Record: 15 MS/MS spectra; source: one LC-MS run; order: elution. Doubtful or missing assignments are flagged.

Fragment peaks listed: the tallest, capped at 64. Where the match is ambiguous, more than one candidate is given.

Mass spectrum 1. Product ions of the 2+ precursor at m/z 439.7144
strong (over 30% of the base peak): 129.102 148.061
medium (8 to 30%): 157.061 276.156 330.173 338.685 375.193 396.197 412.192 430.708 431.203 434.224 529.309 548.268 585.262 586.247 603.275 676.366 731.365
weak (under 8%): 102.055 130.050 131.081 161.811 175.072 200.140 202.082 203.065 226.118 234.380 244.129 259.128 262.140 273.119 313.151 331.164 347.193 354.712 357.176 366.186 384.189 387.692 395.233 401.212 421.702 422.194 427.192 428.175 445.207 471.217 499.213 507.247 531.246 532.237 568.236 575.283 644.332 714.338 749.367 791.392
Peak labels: none
Sequences that fit: not identified

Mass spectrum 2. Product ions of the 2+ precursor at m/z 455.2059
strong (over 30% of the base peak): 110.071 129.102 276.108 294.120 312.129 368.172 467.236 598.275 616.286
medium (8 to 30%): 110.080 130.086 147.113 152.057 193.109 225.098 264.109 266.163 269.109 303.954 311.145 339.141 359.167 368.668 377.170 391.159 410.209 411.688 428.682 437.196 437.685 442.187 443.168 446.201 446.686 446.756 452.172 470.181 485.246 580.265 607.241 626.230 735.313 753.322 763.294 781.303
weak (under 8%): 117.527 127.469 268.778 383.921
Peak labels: none
Sequences that fit: unassigned

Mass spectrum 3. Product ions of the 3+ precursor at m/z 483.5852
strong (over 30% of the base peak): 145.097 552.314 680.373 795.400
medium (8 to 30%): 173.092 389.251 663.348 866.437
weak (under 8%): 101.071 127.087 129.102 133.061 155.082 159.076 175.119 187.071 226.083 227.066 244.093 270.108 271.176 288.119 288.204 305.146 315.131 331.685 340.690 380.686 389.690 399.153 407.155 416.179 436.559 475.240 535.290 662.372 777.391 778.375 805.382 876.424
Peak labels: imm. Q = 101.071, y(1) = 175.119, b(2)-H2O = 226.083, b(2)-NH3 = 227.066, b(2) = 244.093, y(2)-NH3 = 271.176, y(2) = 288.204, y(5)-H2O²⁺ = 331.685, y(5)²⁺ = 340.690, y(3) = 389.251, y(4)-NH3 = 535.290, y(4) = 552.314, y(5)-NH3 = 663.348, y(5) = 680.373
Sequences that fit:
#1 NEQAAAALQYTIR (confidence 40%)
#2 NEQAAAALYQTIR (confidence 35%)

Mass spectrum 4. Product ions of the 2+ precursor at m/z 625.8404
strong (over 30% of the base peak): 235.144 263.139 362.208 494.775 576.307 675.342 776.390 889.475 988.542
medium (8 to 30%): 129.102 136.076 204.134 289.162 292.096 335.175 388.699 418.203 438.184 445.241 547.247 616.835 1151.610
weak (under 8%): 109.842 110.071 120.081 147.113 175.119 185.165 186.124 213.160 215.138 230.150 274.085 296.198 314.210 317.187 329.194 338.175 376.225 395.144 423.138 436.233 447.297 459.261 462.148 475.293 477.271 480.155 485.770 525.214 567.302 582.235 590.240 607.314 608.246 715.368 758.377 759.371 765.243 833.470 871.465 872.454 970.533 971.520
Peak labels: y(1)-H2O = 129.102, y(1) = 147.113, y(2)-H2O = 186.124, y(2) = 204.134, b(2) = 230.150, parent-H2O²⁺ = 616.835
Sequences that fit:
#1 TKSLVDGMKSGK (confidence 40%)

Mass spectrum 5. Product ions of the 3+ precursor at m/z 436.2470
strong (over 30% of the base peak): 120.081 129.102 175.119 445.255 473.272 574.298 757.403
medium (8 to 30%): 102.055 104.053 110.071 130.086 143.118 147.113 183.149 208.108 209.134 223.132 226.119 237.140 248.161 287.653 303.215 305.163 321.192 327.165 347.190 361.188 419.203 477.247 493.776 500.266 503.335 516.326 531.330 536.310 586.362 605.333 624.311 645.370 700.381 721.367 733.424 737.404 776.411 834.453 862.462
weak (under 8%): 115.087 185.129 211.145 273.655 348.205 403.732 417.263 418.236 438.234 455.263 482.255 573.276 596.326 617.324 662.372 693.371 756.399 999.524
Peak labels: imm. E = 102.055, y(1) = 175.119, y(3)²⁺ = 209.134, y(4)²⁺ = 273.655, y(2) = 303.215, y(3) = 417.263, b(5) = 605.333
Sequences that fit:
#1 IQTYVRENKR (confidence 45%)
#2 PGFSKFAVPQTK (confidence 10%)

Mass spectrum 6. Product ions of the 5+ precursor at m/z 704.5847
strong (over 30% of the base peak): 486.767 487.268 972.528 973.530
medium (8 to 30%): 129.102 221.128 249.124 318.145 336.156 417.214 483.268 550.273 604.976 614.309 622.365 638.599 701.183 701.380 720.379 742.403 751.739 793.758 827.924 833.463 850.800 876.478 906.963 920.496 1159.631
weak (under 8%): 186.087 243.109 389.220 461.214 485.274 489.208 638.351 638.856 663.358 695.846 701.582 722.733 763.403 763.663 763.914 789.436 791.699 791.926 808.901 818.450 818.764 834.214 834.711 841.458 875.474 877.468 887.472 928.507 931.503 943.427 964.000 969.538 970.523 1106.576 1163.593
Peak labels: none
Sequences that fit: unknown
Several fragments fit a peptide of similar m/z: SGTGWSLGLGGGGFR (2+), giving b(5) = 489.208, y(6) = 550.273, y(7) = 663.358, y(8) = 720.379, y(9) = 833.463, y(10) = 920.496, y(11) = 1106.576, y(12) = 1163.593

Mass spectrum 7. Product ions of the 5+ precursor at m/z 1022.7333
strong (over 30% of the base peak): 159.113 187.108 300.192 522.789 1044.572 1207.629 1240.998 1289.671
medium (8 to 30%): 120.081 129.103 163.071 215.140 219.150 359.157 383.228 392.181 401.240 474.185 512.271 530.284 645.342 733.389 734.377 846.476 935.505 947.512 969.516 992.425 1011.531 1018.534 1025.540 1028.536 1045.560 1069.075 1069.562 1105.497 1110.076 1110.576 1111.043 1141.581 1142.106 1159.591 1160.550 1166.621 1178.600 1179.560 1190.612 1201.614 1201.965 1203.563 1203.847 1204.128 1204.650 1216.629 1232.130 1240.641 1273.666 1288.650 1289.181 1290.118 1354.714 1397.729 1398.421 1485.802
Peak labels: none
Sequences that fit: no peptide assigned

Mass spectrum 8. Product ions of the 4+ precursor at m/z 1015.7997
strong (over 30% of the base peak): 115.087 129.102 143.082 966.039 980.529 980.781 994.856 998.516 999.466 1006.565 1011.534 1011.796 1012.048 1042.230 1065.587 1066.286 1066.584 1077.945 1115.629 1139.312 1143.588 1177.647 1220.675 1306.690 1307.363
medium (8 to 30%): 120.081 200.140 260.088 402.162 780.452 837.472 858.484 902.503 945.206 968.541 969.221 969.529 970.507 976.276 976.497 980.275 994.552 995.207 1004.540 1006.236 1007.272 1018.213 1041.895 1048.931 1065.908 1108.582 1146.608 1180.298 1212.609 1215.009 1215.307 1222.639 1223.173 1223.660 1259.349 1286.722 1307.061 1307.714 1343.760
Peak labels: none
Sequences that fit: unassigned

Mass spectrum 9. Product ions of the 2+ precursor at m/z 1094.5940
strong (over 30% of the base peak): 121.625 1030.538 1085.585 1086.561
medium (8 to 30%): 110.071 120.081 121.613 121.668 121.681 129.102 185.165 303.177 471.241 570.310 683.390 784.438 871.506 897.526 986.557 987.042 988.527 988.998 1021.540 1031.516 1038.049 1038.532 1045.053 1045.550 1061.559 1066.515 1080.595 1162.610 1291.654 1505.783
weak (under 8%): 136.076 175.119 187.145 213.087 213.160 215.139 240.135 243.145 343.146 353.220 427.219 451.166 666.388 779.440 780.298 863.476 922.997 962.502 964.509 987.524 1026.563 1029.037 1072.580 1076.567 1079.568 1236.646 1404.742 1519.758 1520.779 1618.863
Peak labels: none
Sequences that fit: unidentified

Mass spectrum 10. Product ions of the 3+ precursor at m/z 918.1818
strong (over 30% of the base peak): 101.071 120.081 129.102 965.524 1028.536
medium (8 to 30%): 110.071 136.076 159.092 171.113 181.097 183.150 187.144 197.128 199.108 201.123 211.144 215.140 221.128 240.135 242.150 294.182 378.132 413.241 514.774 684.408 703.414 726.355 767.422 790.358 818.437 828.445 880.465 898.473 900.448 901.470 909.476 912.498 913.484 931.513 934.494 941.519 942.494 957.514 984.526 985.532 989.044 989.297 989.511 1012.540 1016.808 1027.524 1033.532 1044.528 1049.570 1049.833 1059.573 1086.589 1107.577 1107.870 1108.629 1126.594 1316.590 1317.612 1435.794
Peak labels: none
Sequences that fit: unknown

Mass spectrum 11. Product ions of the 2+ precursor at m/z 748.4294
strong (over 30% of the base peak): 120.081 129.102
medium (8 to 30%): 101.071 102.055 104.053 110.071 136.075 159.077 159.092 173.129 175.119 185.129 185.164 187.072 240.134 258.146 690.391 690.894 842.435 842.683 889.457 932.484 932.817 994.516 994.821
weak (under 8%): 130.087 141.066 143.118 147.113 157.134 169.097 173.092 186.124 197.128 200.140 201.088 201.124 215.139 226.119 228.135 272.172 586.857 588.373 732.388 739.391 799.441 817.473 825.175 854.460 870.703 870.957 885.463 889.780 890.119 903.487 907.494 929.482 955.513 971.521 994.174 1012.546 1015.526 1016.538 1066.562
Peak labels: none
Sequences that fit: unknown

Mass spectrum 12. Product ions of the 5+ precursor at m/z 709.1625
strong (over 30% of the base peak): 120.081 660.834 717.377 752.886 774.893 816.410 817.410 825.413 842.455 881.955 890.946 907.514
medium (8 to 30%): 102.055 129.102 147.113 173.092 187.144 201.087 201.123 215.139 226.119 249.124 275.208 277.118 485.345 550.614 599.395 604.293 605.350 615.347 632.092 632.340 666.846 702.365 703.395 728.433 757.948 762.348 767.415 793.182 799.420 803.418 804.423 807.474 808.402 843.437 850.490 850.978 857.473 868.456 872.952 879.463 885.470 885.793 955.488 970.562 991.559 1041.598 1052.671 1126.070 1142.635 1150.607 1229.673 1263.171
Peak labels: none
Sequences that fit: no peptide assigned

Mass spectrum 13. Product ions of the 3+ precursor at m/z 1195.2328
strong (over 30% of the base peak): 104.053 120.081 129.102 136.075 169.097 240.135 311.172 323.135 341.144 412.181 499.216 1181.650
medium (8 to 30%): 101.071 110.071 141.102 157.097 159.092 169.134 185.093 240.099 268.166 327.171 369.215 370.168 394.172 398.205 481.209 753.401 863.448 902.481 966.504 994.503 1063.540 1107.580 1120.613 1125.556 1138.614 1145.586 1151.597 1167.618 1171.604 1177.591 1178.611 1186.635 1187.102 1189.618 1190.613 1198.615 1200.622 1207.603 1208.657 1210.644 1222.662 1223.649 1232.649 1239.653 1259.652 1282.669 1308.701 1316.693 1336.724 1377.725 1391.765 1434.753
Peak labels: none
Sequences that fit: not identified

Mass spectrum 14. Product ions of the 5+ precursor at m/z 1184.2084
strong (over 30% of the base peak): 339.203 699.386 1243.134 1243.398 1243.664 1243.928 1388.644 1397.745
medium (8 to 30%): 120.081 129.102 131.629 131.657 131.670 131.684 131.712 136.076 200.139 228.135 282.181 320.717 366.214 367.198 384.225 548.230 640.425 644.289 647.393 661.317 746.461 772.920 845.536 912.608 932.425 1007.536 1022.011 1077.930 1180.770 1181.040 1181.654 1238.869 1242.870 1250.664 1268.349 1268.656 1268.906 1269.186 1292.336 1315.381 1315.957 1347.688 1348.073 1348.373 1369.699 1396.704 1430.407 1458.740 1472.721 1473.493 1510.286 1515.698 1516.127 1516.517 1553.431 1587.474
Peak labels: none
Sequences that fit: no confident match

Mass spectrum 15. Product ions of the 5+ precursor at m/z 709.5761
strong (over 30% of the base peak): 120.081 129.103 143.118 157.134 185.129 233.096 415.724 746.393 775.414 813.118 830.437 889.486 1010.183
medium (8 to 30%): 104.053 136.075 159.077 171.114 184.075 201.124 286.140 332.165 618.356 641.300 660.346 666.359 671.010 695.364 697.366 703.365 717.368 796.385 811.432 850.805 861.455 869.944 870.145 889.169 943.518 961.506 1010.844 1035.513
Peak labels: none
Sequences that fit: not identified

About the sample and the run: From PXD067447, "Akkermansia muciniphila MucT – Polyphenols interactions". The sample is from Akkermansia muciniphila ATCC BAA-835. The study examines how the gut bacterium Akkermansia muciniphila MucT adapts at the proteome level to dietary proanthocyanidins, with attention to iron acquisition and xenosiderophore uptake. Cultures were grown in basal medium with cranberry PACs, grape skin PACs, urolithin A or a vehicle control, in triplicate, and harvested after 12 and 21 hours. Experimental condition: strain: MucT (ATCC BAA-835); material: cells; medium: basal medium; treatment: vehicle control; time: 21 h. The proteins had been digested by trypsin. Peptides were fragmented with HCD and the spectra were recorded on Orbitrap Exploris 480.